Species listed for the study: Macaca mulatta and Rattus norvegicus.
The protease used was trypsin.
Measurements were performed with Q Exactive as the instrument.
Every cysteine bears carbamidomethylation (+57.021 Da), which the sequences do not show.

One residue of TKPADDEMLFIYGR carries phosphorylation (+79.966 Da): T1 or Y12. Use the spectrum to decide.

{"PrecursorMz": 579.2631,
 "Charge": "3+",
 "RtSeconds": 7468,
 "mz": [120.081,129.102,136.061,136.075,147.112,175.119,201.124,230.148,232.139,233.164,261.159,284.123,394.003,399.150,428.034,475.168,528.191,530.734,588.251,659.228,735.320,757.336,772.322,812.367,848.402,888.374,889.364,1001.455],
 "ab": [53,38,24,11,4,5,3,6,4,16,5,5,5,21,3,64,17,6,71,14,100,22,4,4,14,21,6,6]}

TKPADDEMLFIY(ph)GR, modified at Y12. Ion evidence (y(3)+ at 475.168, y(4)+ at 588.251 and y(5)+ at 735.320) fits Y12, not T1.

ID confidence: 98%
Assigned peaks: 735.320 y(5)+, 588.251 y(4)+, 475.168 y(3)+, 120.081 immonium F, 757.336 b(7)+, 888.374 b(8)+, 399.150 int PADD, 528.191 int PADDE, 233.164 int LF-CO, 659.228 int PADDEM, 848.402 y(6)+, 136.075 immonium Y, 1001.455 b(9)+, 230.148 b(2)+, 175.119 y(1)+, 284.123 int PAD, 261.159 int LF, 232.139 y(2)+, 772.322 b(13)-H2O++